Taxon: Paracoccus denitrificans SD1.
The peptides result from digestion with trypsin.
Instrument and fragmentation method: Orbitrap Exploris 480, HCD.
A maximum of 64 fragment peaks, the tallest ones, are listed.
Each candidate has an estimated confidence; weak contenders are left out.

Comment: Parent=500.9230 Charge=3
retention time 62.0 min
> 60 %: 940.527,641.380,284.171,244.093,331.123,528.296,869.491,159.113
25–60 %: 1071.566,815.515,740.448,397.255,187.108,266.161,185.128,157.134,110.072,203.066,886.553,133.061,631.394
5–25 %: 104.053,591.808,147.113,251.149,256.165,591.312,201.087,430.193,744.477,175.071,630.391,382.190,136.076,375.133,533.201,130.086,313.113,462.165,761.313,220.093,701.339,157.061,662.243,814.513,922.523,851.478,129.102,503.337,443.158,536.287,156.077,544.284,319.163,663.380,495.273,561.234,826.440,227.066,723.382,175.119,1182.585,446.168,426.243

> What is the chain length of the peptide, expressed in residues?
13 residues in total.

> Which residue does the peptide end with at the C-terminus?
The residue is lysine (K).

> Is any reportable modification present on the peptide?
Negative.

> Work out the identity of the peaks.
147.113 y1, 284.171 y2, 397.255 y3, 528.296 y4, 641.380 y5, 740.448 y6, 869.491 y7, 940.527 y8, 1071.566 y9, 536.287 y9++, 701.339 y12++, 187.108 b2, 430.193 b4, 561.234 b5, 761.313 b7, 129.102 y1-H2O, 130.086 y1-NH3, 266.161 y2-H2O, 851.478 y7-H2O, 426.243 y7-H2O++, 922.523 y8-H2O, 591.312 y10-H2O++, 591.808 y10-NH3++, 159.113 a2, 175.071 int. SD-CO, 201.087 int. AE, 203.066 int. SD, 244.093 int. DQ, 251.149 int. LH, 313.113 int. SDQ-H2O, 331.123 int. SDQ, 375.133 int. DQM, 382.190 int. MLH, 446.168 int. DQMA, 462.165 int. SDQM, 495.273 int. LMLH, 104.053 M immonium, 110.072 H immonium

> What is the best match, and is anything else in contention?
VSDQMAEVLMLHK (prob. 99%)

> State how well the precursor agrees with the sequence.
m/z (calc) = 500.9232; error = -0.3 ppm.